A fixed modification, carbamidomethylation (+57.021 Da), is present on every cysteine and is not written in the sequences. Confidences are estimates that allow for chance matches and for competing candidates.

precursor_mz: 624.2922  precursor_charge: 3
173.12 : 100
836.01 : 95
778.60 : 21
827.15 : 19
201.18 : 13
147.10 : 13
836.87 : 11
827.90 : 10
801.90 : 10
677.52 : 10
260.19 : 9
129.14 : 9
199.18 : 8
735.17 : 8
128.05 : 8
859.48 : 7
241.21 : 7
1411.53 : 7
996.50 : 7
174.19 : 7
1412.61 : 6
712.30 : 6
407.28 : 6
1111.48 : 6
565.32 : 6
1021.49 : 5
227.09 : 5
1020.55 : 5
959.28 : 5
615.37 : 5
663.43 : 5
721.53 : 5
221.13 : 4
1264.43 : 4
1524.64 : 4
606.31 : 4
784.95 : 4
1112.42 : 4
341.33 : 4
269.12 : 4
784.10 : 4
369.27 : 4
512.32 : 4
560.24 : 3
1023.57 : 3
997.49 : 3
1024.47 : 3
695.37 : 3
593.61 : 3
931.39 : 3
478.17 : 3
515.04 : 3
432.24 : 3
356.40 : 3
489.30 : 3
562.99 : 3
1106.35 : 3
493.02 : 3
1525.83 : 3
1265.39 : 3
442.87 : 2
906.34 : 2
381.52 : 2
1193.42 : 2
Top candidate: TVDSDNQDHFFSAFLK
Posterior probability: 99%
Modifications: none
Precursor error: +0.8 ppm
Intensity explained: 62%
Backbone bonds with an ion: 12 of 15
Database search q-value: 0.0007
Source protein: Apolipoprotein Bb, tandem duplicate 1 isoform X1 (apobb.1, A0A8M2B7H0)
Observed mass: 1869.855 Da
Termini: one end was not made by the enzyme
Peak labels:
147.10,y1
260.19,y2
407.28,y3
478.17,y4
565.32,y5
712.30,y6
859.48,y7
996.50,y8
1111.48,y9
677.52,y11^2
778.60,y13^2
836.01,y14^2
201.18,b2
129.14,y1-H2O
695.37,y6-NH3
827.15,y14-H2O^2
173.12,a2
997.49,y8 M+1
1112.42,y9 M+1

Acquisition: Source species: Danio rerio. Conditions of this sample: material: extracellular vesicles. Proteins were proteolysed with trypsin. The spectra come from LTQ Orbitrap, and fragmentation was by HCD. MS2 resolution: low (0.5 m/z tolerance).